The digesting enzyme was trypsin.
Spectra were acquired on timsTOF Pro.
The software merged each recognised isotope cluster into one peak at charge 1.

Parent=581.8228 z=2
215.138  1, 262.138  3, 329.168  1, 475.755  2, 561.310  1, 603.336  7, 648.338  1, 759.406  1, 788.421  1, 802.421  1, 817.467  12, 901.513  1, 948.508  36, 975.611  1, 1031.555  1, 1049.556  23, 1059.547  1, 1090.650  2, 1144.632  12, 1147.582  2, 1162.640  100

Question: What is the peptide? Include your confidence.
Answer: ITMK(+86.04)DLIDK
Estimated probability: 90%
Could also be: none in contention

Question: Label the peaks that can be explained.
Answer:
- prec, 1162.640
- y7, 948.508
- y8, 1049.556
- y6, 817.467
- y5, 603.336
- y2, 262.138
- b2, 215.138
- y8-H2O, 1031.555
- b7, 901.513
- b5-H2O++, 329.168
- b6, 788.421

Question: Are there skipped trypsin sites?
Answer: Count: 0.

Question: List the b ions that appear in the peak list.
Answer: b2, b6 and b7.

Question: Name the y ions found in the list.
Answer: y2, y5, y6, y7 and y8.